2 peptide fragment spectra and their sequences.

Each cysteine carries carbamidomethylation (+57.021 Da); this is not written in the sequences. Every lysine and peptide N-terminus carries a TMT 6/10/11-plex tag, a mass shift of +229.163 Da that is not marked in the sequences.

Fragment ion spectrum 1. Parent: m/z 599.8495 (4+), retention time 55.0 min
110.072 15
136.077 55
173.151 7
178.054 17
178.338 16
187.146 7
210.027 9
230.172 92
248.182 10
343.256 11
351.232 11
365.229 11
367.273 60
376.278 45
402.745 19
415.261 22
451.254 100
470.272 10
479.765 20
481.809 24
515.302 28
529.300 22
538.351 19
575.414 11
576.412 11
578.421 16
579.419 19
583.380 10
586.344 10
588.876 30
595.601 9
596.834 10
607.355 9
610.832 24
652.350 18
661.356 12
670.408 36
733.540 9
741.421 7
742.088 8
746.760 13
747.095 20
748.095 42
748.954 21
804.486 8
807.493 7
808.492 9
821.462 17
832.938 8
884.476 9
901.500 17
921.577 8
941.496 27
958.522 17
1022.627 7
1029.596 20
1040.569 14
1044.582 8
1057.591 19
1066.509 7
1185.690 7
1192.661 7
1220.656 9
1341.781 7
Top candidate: LRTEGDGVYTLNDKK
Conf.: confident, 99%
Matched peaks:
ion	m/z
immonium Y	136.077
whole tag	230.172
b1	343.256
b4++	365.229
y2++	367.273
y1	376.278
b6++	451.254
b7++	479.765
y4++	481.809
b8++	529.300
y5++	538.351
b3-NH3	583.380
y6++	588.876
prec-NH3++++	595.601
b9++	610.832
b10-H2O++	652.350
b10++	661.356
y7++	670.408
y2	733.540
b6-NH3	884.476
b6	901.500
b7-NH3	941.496
b7	958.522
a8	1029.596
b8-NH3	1040.569
b8	1057.591
a9	1192.661
b9	1220.656

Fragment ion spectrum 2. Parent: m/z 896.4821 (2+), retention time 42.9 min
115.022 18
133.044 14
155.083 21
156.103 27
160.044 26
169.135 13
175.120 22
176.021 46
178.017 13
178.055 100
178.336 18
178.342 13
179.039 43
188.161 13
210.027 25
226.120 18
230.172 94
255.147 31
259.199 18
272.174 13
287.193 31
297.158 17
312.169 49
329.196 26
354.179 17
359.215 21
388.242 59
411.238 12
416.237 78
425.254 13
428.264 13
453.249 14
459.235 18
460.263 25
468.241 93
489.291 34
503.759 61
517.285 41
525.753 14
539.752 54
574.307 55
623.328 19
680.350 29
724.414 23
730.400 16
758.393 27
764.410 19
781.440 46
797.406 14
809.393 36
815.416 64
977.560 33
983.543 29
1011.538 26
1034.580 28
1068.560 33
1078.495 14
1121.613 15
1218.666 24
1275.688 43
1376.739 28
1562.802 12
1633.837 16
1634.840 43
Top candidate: GETGPSGPVGPAGAVGPR
Conf.: confident, 99%
From protein: Collagen alpha-2(I) chain (COL1A2, P08123)
Matched peaks:
ion	m/z
internal GP	155.083
y1	175.120
internal GPA	226.120
whole tag	230.172
y2-NH3	255.147
a1	259.199
y2	272.174
b1	287.193
internal PAGA	297.158
y3-NH3	312.169
y3	329.196
a2	388.242
y4-NH3	411.238
b2	416.237
y4	428.264
internal PAGAVG	453.249
a3	489.291
b3	517.285
b4	574.307
y8	724.414
a6	730.400
b6	758.393
y9-NH3	764.410
y9	781.440
b7-H2O	797.406
b7	815.416
y11	977.560
a9	983.543
b9	1011.538
y12	1034.580
b10	1068.560
y13	1121.613
y14	1218.666
y15	1275.688
y16	1376.739

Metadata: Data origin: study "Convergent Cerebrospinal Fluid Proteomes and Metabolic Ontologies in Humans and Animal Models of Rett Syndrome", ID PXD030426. Species in the dataset: Homo sapiens and Rattus norvegicus. The protease used was trypsin. Instrument used: Orbitrap Fusion Lumos. Fragmentation used: HCD.